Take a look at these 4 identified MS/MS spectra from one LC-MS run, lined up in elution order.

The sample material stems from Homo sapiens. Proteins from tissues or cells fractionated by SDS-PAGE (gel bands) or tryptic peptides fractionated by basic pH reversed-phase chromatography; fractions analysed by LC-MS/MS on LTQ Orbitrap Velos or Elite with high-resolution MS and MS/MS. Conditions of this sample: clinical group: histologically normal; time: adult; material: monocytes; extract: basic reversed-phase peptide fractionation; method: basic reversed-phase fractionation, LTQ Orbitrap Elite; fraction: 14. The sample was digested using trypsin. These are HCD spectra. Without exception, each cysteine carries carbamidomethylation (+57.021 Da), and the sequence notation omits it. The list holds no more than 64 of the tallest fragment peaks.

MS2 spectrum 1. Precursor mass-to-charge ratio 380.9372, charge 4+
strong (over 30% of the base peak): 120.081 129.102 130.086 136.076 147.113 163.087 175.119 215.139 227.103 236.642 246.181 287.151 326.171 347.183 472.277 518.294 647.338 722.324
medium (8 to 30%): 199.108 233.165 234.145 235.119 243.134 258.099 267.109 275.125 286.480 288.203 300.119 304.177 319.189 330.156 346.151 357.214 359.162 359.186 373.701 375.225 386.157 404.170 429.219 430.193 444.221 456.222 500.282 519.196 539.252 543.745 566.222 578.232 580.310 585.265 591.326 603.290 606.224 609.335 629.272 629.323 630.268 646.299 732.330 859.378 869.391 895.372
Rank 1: [Carbamyl]-FRPSDEHHPEVK, probability 99%
Fragment annotation: 147.113: y1, 246.181: y2, 375.225: y3, 472.277: y4, 236.642: y4++, 609.335: y5, 373.701: y6++, 539.252: y9++, 444.221: y11+++, 347.183: b2, 646.299: b5, 129.102: y1-H2O, 130.086: y1-NH3, 357.214: y3-H2O, 591.326: y5-H2O, 429.219: y7-H2O++, 330.156: b2-NH3, 629.272: b5-NH3, 895.372: b7-NH3, 163.087: a1, 319.189: a2, 199.108: internal PE-CO, 227.103: internal PE, 235.119: internal HP, 267.109: internal EH, 275.125: internal HH, 300.119: internal PSD, 326.171: internal PEV, 386.157: internal EHH-H2O, 404.170: internal EHH, 456.222: internal RPSD, 519.196: internal DEHH, 566.222: internal PSDEH, 120.081: Imm-F

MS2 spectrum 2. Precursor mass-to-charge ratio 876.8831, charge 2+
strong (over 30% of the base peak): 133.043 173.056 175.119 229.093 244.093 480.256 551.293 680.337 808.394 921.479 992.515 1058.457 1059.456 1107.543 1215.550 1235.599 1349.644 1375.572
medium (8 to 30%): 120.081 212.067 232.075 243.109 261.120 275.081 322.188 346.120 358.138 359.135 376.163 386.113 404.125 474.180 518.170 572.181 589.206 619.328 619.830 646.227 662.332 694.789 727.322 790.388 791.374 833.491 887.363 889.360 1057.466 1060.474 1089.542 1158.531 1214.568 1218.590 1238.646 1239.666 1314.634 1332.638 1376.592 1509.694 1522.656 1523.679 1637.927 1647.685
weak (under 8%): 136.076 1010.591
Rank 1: [Carbamyl]-EACNQDALQEAGTFR, probability 99%
Fragment annotation: 175.119: y1, 322.188: y2, 480.256: y4, 551.293: y5, 680.337: y6, 808.394: y7, 921.479: y8, 992.515: y9, 1107.543: y10, 1235.599: y11, 1349.644: y12, 173.056: b1, 244.093: b2, 404.125: b3, 518.170: b4, 646.227: b5, 790.388: y7-H2O, 791.374: y7-NH3, 386.113: b3-H2O, 232.075: internal AC, 243.109: internal NQ, 275.081: internal CN, 346.120: internal ACN, 358.138: internal NQD, 474.180: internal ACNQ, 120.081: Imm-F, 133.043: Imm-C(cam)

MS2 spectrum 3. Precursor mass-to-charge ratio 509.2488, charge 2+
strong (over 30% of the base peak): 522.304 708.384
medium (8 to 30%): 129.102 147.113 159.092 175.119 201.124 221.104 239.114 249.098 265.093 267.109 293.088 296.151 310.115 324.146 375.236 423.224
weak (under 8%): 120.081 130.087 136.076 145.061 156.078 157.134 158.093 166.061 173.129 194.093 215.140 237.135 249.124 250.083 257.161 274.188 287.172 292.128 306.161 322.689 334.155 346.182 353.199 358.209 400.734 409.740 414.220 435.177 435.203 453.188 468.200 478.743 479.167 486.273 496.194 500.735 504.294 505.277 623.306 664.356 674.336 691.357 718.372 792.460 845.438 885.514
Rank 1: [Carbamyl]-EHWFTVR, probability 99%
Fragment annotation: 175.119: y1, 274.188: y2, 375.236: y3, 522.304: y4, 708.384: y5, 845.438: y6, 423.224: y6++, 310.115: b2, 496.194: b3, 158.093: y1-NH3, 257.161: y2-NH3, 358.209: y3-NH3, 504.294: y4-H2O, 505.277: y4-NH3, 691.357: y5-NH3, 346.182: y5-NH3++, 414.220: y6-H2O++, 145.061: a1, 468.200: a3, 500.735: precursor-NH3++, 173.129: internal TV-CO, 201.124: internal TV, 249.124: internal FT, 296.151: internal HW-CO, 306.161: internal WF-CO, 324.146: internal HW, 334.155: internal WF, 435.203: internal WFT, 120.081: Imm-F, 159.092: Imm-W

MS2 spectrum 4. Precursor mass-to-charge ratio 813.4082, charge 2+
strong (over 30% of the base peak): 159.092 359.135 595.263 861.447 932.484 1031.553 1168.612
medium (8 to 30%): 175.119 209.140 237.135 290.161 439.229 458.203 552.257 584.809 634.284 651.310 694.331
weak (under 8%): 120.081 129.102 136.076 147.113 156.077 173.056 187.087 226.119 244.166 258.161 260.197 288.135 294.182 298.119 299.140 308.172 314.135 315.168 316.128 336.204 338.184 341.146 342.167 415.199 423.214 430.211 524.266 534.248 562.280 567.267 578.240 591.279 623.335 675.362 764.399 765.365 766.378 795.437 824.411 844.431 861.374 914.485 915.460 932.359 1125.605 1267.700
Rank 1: [Carbamyl]-EWVHVAPLPDTYR, probability 99%
Fragment annotation: 175.119: y1, 338.184: y2, 439.229: y3, 651.310: y5, 764.399: y6, 861.447: y7, 932.484: y8, 1031.553: y9, 1168.612: y10, 584.809: y10++, 173.056: b1, 359.135: b2, 458.203: b3, 595.263: b4, 694.331: b5, 765.365: b6, 634.284: y5-NH3, 915.460: y8-NH3, 430.211: a3, 567.267: a4, 209.140: internal VH-CO, 237.135: internal VH, 308.172: internal HVA, 314.135: internal PDT, 336.204: internal VHV, 423.214: internal WVH, 136.076: Imm-Y, 159.092: Imm-W